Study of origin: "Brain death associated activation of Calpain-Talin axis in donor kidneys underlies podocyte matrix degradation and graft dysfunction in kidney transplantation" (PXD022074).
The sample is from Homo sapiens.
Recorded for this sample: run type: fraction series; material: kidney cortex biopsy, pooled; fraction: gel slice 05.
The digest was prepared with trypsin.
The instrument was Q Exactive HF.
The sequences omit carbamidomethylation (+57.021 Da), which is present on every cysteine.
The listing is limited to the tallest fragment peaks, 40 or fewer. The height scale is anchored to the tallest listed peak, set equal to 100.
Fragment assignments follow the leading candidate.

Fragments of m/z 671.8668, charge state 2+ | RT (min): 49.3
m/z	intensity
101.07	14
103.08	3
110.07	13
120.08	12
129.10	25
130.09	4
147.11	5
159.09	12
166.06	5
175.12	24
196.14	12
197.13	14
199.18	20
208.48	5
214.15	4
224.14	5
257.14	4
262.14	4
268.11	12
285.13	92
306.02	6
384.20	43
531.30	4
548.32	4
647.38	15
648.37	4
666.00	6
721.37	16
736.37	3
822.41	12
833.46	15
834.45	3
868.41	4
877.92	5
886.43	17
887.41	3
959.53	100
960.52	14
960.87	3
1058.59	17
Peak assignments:
Imm-H 110.07
Imm-F 120.08
y1 175.12
VP internal 197.13
a2 257.14
b2 285.13
b3 384.20
y4 548.32
y8 959.53
Candidates, best first:
* FHVPNVTPYIR (0.90)
Chemical formula: C64H95N17O15 | Calculated monoisotopic mass: 1341.7194 Da | Mass error: -0.2 ppm | Share of listed intensity explained: 53% | Cleavages seen: 4 of 10 | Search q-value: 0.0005 | Protein: Angiotensin-converting enzyme (ACE, P12821) | Organism: Homo sapiens | Measured neutral mass: 1341.719 Da